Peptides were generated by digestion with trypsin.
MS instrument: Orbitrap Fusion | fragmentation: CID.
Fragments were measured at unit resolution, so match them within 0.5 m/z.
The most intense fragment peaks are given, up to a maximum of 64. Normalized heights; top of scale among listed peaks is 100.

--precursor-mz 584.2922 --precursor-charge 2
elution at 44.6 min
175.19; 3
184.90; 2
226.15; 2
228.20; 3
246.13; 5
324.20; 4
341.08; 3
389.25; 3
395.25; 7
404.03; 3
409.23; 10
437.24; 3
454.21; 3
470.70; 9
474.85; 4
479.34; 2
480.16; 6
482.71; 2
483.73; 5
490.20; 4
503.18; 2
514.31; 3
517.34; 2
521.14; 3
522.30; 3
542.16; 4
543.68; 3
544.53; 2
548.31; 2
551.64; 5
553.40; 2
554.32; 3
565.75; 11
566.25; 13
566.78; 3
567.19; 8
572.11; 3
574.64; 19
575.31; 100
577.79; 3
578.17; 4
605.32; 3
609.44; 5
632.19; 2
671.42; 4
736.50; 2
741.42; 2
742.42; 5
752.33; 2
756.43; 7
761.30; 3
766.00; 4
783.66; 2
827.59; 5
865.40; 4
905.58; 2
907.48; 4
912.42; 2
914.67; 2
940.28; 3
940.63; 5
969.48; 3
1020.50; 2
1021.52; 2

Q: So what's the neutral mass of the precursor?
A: Mass (neutral) 1166.570 Da, computed as (m/z − 1.00728) × 2.

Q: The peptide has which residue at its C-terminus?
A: Residue: arginine (R).

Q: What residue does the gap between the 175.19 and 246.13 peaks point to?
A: Measured gap 70.94 versus residue mass 71.04: a match to alanine (A).

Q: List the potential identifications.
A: QVLAM(ox)EAYAR
Conf.: 0.99

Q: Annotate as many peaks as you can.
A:
  175.19 y1
  246.13 y2
  324.20 b3-NH3
  395.25 b4-NH3
  409.23 y3
  470.70 y8²⁺
  575.31 prec-H2O²⁺
  609.44 y5
  671.42 b6-NH3
  741.42 b7-H2O
  742.42 b7-NH3
  756.43 y6
  827.59 y7
  905.58 b8-NH3
  940.63 y8
  1021.52 y9-H2O

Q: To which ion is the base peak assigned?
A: The signal at m/z 575.31 corresponds to prec-H2O²⁺, namely the whole peptide after loss of water.

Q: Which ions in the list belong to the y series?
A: y1, y2, y3, y5, y6, y7 and y8.